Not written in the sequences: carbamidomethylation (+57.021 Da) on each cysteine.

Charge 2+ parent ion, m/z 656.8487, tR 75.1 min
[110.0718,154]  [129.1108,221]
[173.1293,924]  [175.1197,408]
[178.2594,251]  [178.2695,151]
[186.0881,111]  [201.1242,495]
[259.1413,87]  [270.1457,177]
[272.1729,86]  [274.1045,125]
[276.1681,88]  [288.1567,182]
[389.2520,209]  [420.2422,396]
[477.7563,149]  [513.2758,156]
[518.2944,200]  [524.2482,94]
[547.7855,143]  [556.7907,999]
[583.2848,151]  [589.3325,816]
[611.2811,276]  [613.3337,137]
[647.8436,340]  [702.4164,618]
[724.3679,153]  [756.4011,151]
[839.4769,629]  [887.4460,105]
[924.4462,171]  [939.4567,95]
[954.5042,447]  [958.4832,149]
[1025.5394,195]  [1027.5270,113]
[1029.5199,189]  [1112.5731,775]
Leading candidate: SLSADHLAEITR - 0.99
PTMs: none
Chemical formula: C55H93N17O20
Mass error: +3.5 ppm
Source protein: Hypothetical conserved protein (RHE_PD00079, Q8KL08)
Order not fixed by the main ion series: none
What each peak is: [(175.1197, "y1"), (276.1681, "y2"), (389.2520, "y3"), (518.2944, "y4"), (589.3325, "y5"), (702.4164, "y6"), (839.4769, "y7"), (420.2422, "y7++"), (954.5042, "y8"), (477.7563, "y8++"), (1025.5394, "y9"), (513.2758, "y9++"), (1112.5731, "y10"), (556.7907, "y10++"), (613.3337, "y11++"), (201.1242, "b2"), (288.1567, "b3"), (611.2811, "b6"), (724.3679, "b7"), (924.4462, "b9"), (259.1413, "y2-NH3"), (547.7855, "y10-H2O++"), (270.1457, "b3-H2O"), (173.1293, "a2"), (583.2848, "a6"), (647.8436, "prec-H2O++"), (274.1045, "internal SAD"), (110.0718, "imm(H)")]

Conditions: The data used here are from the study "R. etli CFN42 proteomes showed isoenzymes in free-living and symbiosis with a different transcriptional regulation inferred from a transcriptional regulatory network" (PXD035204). The sample derives from Rhizobium etli CFN 42. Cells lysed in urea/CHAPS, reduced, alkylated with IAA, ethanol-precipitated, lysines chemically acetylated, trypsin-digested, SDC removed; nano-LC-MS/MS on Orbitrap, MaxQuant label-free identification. Recorded for this sample: strain: CFN42; material: bacteroids from root nodules; setting: symbiosis with Phaseolus vulgaris; time: 18 days post-inoculation. Proteolysis was carried out with trypsin. Acquisition details: instrument LTQ, fragmentation HCD.